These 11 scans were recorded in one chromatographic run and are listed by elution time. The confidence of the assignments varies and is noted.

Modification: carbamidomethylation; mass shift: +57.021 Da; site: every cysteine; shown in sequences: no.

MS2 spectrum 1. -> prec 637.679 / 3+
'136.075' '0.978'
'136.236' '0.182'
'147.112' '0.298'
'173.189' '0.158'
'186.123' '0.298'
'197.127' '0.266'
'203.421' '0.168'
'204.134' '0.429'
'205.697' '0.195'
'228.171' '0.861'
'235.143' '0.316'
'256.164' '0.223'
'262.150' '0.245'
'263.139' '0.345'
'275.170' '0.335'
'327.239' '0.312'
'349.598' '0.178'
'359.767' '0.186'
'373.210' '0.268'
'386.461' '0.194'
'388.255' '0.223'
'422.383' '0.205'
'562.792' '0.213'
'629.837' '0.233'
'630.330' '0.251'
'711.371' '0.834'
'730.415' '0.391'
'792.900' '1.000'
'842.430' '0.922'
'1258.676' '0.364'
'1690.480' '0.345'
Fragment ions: y1 +K 147.112, y2 +G 204.134, y3 +A 275.170, y4 +L 388.255, y7 +ENV 730.415, y12 1258.676, y12^2+ 629.837, y13^2+ +Y 711.371, y14^2+ +Y 792.900, y15^2+ +V 842.430, b2 +VK 228.171, b3 +V 327.239, y2-H2O 186.123, internal-VY-CO 235.143, internal-VY 263.139, Imm-Y 136.075
Peptide matches:
* VKVYYN[Deamidated]GDIKENVLAGK | 0.90
Neutral mass: 1910.015 Da | Residues the ladder does not order: V1-K2, N6-K10, E11-V13

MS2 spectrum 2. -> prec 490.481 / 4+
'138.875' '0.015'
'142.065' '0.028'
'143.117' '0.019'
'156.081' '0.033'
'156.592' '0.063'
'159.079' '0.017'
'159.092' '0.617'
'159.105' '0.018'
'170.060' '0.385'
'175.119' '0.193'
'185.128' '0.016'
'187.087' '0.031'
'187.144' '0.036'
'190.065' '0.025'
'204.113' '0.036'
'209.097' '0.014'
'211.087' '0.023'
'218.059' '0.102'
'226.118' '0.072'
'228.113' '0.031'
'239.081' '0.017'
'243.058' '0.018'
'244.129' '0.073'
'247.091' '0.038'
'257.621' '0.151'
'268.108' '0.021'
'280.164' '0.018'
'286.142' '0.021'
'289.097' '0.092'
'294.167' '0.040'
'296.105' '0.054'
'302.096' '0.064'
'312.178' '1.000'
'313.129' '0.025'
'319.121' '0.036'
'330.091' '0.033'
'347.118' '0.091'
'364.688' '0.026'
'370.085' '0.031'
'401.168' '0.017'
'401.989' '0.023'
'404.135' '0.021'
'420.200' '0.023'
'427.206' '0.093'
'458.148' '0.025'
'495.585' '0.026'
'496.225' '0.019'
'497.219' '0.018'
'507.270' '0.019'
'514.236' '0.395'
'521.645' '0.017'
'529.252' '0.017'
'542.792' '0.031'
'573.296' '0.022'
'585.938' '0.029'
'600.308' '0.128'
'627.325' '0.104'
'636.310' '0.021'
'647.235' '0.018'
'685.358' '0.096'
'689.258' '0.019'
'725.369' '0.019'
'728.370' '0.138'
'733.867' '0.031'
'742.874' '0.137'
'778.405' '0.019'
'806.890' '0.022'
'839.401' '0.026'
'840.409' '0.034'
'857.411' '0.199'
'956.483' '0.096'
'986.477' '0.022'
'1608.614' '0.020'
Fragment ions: y1 +R 175.119, y2 +H 312.178, y2^2+ 156.592, y3 +D 427.206, y4 +S 514.236, y4^2+ 257.621, y5 +L 627.325, y6 +T 728.370, y6^2+ 364.688, y7 +E 857.411, y8 +V 956.483, y9^2+ +K 542.792, y10^2+ +D 600.308, y12^2+ +GI 685.358, y13^2+ +N[Deamidated] 742.874, y13^3+ 495.585, y15^2+ +GA 806.890, b2 +WC 347.118, b3 +G 404.135, b6 +AN[Deamidated]G 647.235, y2-H2O 294.167, y4-H2O 496.225, y4-NH3 497.219, y7-H2O 839.401, y7-H2O^2+ 420.200, y13-H2O^2+ 733.867, a2 319.121, internal-CG-CO 190.065, internal-CG 218.059, internal-DK 244.129, internal-N[Deamidated]GI 286.142, internal-CGA 289.097, internal-N[Deamidated]GID 401.168, Imm-W 159.092
Peptide matches:
* WCGAN[Deamidated]GIDKVETLSDHR | 0.99
Neutral mass: 1957.895 Da | Residues the ladder does not order: W1-C2

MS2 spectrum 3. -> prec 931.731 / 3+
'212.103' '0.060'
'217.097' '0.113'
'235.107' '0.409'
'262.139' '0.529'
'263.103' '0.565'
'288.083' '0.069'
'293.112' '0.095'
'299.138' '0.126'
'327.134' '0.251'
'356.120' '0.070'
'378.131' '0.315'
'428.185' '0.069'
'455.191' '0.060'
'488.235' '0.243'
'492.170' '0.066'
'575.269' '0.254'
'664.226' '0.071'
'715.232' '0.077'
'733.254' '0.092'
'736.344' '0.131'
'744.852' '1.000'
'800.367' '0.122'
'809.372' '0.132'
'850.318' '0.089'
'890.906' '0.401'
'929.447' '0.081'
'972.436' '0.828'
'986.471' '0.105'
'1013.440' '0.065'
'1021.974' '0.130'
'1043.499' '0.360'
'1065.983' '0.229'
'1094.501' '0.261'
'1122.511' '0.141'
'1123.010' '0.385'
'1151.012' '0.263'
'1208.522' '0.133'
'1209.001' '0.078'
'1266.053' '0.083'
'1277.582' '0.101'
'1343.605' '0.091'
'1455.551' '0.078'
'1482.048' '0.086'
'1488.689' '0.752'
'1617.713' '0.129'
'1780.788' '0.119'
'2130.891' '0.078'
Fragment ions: y2 +DK 262.139, y4 +PE 488.235, y5 +S 575.269, y8 +PKE 929.447, y9 +G 986.471, y10 +G 1043.499, y12 +SF 1277.582, y14 +PN 1488.689, y14^2+ 744.852, y15 +E 1617.713, y15^2+ 809.372, y16 +Y 1780.788, y16^2+ 890.906, y17^2+ +Y 972.436, y18^2+ +V 1021.974, y21^2+ +GGS 1122.511, y22^2+ +G 1151.012, y23^2+ +N[Deamidated] 1208.522, y24^2+ +D 1266.053, b2 +FD 263.103, b3 +D 378.131, b7 664.226, b9 +SV 850.318, y14-NH3^2+ 736.344, y15-H2O^2+ 800.367, y18-NH3^2+ 1013.440, b8-H2O 733.254, a2 235.107, internal-PN 212.103, internal-DN[Deamidated]G 288.083, internal-YE 293.112, internal-YY-CO 299.138, internal-YY 327.134
Peptide matches:
* FDDN[Deamidated]GGGSVYYEPNSFGGPKESPEDK | 0.85
Neutral mass: 2792.171 Da | Residues the ladder does not order: F1-D2, P13-N14, S15-F16, P19-E21, P23-E24, D25-K26

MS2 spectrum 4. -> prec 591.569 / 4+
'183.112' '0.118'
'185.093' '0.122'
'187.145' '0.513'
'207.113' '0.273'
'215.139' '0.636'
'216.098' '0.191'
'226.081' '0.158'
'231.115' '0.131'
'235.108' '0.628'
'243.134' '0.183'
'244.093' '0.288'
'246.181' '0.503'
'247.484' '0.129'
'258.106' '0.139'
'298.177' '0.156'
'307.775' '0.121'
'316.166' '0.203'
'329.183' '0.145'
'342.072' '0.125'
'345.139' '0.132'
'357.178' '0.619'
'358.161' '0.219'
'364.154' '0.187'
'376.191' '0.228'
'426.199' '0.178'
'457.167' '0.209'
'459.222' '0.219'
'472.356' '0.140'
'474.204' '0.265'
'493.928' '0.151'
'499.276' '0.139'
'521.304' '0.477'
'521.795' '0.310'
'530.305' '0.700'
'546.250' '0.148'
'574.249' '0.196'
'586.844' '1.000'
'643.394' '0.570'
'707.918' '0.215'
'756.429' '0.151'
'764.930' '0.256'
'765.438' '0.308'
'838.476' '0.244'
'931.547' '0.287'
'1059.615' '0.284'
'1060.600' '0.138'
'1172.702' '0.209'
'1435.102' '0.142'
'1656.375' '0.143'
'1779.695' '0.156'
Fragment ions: y2 +VK 246.181, y4 +II 472.356, y8 931.547, y9 +Q 1059.615, y9^2+ 530.305, y10 +I 1172.702, y10^2+ 586.844, y11^2+ +L 643.394, y12^2+ +E 707.918, y13^2+ +N 764.930, y14^2+ +F 838.476, b2 +IT 215.139, y9-H2O^2+ 521.304, y9-NH3^2+ 521.795, y13-NH3^2+ 756.429, b3-H2O 298.177, a2 187.145, internal-TN 216.098, internal-NE-H2O 226.081, internal-EL 243.134, internal-NE 244.093, internal-IQS 329.183, internal-TNE 345.139, internal-NEL 357.178, internal-QSDK 459.222, y13^2+ isotope 765.438
Peptide matches:
* ITTNEQFNELIQSDKEIIVK via the M+1 peak | 0.98
Neutral mass: 2362.247 Da (M+1 peak) | Residues the ladder does not order: I1-T2, T3-Q6, S13-E16, V19-K20

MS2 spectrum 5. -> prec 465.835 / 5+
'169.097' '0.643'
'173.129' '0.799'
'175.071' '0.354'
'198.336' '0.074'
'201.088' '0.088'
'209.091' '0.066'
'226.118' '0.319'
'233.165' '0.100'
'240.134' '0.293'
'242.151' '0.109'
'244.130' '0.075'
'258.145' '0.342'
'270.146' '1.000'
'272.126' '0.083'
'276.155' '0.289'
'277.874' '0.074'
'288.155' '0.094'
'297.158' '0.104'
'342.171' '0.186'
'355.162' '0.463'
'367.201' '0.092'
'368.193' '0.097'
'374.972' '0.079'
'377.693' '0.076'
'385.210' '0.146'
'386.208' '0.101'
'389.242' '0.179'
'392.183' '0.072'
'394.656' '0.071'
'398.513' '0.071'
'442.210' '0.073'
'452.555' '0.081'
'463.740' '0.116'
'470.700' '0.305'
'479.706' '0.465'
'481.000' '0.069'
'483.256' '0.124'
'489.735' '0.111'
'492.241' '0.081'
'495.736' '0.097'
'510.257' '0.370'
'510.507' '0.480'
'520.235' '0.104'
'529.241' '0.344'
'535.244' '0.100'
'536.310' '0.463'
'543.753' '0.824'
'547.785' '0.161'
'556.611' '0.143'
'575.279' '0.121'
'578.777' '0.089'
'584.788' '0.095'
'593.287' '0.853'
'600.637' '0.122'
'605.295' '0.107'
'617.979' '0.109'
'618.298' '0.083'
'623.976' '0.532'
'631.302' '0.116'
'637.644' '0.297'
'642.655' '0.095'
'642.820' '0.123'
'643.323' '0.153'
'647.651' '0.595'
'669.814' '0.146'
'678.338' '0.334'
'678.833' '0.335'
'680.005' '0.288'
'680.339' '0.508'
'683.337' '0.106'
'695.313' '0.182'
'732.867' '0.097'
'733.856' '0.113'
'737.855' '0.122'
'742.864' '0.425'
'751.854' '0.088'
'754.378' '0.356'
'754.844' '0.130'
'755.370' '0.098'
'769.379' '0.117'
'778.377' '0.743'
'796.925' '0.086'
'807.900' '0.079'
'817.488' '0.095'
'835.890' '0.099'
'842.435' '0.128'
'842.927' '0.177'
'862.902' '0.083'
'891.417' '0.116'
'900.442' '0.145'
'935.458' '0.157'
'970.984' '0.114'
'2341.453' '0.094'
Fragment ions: nothing assigned
Peptide matches: unknown
Neutral mass: 2324.139 Da

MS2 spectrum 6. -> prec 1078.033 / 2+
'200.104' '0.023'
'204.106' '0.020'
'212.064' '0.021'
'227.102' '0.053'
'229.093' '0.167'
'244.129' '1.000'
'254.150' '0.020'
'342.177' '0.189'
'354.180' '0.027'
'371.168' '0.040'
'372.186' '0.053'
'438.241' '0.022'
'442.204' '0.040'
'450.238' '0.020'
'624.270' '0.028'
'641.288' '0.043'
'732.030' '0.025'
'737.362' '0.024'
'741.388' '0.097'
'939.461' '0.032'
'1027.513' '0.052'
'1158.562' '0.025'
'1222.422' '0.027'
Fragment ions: y2 +PQ 244.129, y3 +Q 372.186, b2 +NN 229.093, b3 +I 342.177, b7 741.388, b10 +SQA 1027.513, b11 +M 1158.562, y2-NH3 227.102, y3-H2O 354.180, b2-NH3 212.064, b9-NH3 939.461, internal-QA 200.104, internal-NQQ 371.168, internal-QANQ 442.204
Peptide matches:
* NNILSQASQAMLAQANQQPQ | 0.90
Neutral mass: 2154.051 Da | Residues the ladder does not order: L4-A7, S8-A10, L12-Q17, P19-Q20

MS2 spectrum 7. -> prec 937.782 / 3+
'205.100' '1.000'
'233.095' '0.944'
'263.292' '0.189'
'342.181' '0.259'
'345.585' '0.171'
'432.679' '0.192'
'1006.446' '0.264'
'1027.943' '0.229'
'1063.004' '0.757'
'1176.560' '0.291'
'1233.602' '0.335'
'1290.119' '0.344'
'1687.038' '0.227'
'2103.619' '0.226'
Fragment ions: y17^2+ 1006.446, y18^2+ +I 1063.004, y20^2+ +NI 1176.560, y21^2+ +N 1233.602, y22^2+ +L 1290.119, b2 +TM 233.095, a2 205.100
Peptide matches:
* TMLNNIIENNDGPFENSTIQHIFK with a sodium ion in place of a proton (+21.982 Da); the site is not settled | 0.40
Neutral mass: 2810.324 Da

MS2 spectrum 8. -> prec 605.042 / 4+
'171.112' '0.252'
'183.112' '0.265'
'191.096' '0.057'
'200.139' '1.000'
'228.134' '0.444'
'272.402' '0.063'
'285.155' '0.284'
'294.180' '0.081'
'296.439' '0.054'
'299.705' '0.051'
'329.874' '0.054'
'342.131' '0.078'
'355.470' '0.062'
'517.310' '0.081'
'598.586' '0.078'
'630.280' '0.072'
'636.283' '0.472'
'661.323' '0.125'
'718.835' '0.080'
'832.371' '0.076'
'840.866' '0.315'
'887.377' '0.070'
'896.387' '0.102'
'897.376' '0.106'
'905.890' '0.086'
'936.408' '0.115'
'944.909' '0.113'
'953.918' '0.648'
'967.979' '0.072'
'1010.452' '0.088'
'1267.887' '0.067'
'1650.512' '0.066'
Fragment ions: y11^2+ 661.323, y12^2+ +D 718.835, y14^2+ +DE 840.866, y16^2+ +PE 953.918, y17^2+ +L 1010.452, b2 +NL 228.134, b3 +G 285.155, y2-H2O 171.112, y15-H2O^2+ 896.387, y16-H2O^2+ 944.909, a2 200.139, internal-PED 342.131
Peptide matches:
* NLGILPEDEDDKEFVISYLGL with a calcium ion in place of two protons (+37.947 Da); the site is not settled | 0.40
Neutral mass: 2416.139 Da

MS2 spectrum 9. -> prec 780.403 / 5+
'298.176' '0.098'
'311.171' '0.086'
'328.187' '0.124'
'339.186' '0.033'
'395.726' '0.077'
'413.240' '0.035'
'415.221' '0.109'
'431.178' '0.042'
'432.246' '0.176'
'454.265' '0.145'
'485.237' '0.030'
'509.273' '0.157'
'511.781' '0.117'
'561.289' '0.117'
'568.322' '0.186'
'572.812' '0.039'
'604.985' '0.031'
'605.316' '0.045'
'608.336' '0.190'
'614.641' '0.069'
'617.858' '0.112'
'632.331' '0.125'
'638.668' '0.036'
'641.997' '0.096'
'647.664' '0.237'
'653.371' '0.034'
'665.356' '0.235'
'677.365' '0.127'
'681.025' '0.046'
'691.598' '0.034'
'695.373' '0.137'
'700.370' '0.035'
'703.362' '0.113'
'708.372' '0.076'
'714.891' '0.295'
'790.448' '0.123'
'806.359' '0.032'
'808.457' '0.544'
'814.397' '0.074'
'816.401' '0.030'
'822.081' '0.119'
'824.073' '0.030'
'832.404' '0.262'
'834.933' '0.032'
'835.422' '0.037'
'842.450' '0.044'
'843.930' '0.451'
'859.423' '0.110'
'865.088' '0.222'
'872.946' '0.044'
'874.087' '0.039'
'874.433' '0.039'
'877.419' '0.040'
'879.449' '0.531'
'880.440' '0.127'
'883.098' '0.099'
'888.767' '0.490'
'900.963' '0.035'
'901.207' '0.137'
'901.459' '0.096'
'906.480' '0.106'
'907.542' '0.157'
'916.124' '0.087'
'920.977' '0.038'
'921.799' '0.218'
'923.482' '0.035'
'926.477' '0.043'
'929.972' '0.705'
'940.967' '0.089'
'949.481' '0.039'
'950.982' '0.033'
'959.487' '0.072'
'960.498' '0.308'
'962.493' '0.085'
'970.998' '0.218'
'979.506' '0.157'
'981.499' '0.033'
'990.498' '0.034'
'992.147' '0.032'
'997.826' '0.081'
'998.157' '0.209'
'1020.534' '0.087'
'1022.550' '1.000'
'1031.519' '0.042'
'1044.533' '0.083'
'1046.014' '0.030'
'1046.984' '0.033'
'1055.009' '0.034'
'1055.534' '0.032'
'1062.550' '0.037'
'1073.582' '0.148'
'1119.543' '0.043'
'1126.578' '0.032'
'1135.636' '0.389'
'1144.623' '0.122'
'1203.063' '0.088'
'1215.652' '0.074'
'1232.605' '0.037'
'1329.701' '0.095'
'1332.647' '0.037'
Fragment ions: y4 432.246, y5 +E 561.289, y6 +A 632.331, y7 +A 703.362, y8 +E 832.404, y9 +K 960.498, y10 +L 1073.582, y11 +A 1144.623, y11^2+ 572.812, y12 +A 1215.652, y13 +N 1329.701, y13^2+ 665.356, y14^2+ +V 714.891, y16^2+ +EE 843.930, y17^2+ +A 879.449, y18^2+ +T 929.972, y19^2+ +V 979.506, y20^2+ +E[Cation:Na] 1055.009, y23^2+ +LNQ 1232.605, y23^3+ 822.081, y24^3+ +E 865.088, y25^2+ +A 1332.647, y25^3+ 888.767, y26^3+ +V 921.799, y27^3+ +L 959.487, y28^3+ +D 997.826, b3 +VPT 298.176, b5 +PN 509.273, b6 +V 608.336, b7 +S 695.373, b8 +L 808.457, b10 +VD 1022.550, b11 +L 1135.636, y4-NH3 415.221, y8-H2O 814.397, y16-H2O^2+ 834.933, y16-NH3^2+ 835.422, y18-H2O^2+ 920.977, y19-NH3^2+ 970.998, y20-H2O^2+ 1046.014, b7-H2O 677.365, b8-H2O 790.448, internal-PNV 311.171, internal-LVD 328.187, internal-LVAE 413.240, internal-TAEE 431.178, internal-ELNQ 485.237, y28^3+ isotope 998.157
Peptide matches:
* VPTPNVSLVDLVAELNQEVTAEEVNAALKEAAEGDLK, carrying a sodium ion in place of a proton (+21.982 Da) at an undetermined site | 0.90
Neutral mass: 3896.979 Da

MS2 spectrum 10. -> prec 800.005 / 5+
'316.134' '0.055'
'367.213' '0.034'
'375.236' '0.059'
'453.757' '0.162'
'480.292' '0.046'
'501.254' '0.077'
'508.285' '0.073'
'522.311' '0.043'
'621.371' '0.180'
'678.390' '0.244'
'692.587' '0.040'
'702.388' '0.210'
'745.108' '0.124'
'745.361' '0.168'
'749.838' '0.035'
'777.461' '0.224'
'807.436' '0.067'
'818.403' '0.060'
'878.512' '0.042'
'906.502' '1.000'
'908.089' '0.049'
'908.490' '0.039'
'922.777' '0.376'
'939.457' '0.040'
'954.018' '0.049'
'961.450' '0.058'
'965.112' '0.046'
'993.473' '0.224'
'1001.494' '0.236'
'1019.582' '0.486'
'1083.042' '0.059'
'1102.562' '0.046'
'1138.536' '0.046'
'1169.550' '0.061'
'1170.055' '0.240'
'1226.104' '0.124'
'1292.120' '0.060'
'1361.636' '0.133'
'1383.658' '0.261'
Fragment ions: y6 702.388, y9 +PSD 1001.494, y9^2+ 501.254, y10 +T 1102.562, y21^2+ 1169.550, y22^2+ +I 1226.104, y25^2+ +PSM 1383.658, b5 508.285, b6 +L 621.371, b7 +G 678.390, b8 +V 777.461, b9 +E 906.502, b9^2+ 453.757, b10 +I 1019.582, a5 480.292, a9 878.512, internal-PSM 316.134
Peptide matches:
* VTGHLLGVEIPNPSMISEEVIIVAEDLTPSDTAQLNR + a calcium ion in place of two protons (+37.947 Da) (site open) | 0.40
Neutral mass: 3994.989 Da

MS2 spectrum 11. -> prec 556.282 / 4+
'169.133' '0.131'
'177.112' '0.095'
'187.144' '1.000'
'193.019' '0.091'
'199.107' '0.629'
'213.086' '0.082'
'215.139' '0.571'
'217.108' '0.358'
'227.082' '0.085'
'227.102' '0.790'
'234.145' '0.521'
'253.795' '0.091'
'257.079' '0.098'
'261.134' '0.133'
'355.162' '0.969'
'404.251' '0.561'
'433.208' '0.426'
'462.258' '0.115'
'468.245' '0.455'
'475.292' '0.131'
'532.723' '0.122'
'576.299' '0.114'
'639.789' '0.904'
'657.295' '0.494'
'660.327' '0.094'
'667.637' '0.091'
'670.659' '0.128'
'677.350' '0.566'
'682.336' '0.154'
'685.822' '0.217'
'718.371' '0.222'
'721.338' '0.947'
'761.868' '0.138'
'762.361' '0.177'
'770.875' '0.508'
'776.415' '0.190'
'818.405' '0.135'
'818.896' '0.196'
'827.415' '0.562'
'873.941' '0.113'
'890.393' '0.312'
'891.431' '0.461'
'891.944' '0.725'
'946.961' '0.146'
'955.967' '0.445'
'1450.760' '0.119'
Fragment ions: y2 +SK 234.145, y4 +GI 404.251, y5 +A 475.292, y7 +NE 718.371, y13^2+ 685.822, y14^2+ +A 721.338, y15^2+ +V 770.875, y16^2+ +I 827.415, y17^2+ +Q 891.431, y18^2+ +E 955.967, b2 +LT 215.139, y15-H2O^2+ 761.868, y15-NH3^2+ 762.361, y16-H2O^2+ 818.405, y16-NH3^2+ 818.896, y18-H2O^2+ 946.961, a2 187.144, internal-TP 199.107, internal-PE 227.102, internal-PEQ 355.162, internal-PEQI 468.245
Peptide matches:
* LTPEQIVAGAMELLNEAGISK and a calcium ion in place of two protons (+37.947 Da), position not fixed by the fragments | 0.90
Neutral mass: 2221.099 Da

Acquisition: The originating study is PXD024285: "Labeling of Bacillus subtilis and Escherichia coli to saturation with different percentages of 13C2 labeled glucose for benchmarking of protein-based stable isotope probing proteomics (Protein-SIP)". The study's record names Escherichia coli and Bacillus subtilis subsp. subtilis 6051-HGW. Benchmark for protein-based stable isotope probing: Escherichia coli and Bacillus subtilis pure cultures were grown to saturation labeling with glucose in which 0 to 10% was replaced by single-carbon labeled 13C2 glucose (eight levels, triplicate cultures). Proteomes were measured to test algorithms estimating 13C content of peptides. Experimental condition: strain: ATCC 6051; material: cells; medium: Bacillus minimal medium with glucose; treatment: glucose-2-13C labeling; dose: 0% 13C2 glucose (natural abundance). The peptides result from digestion with trypsin. Instrument: Q Exactive Plus; fragmentation: HCD.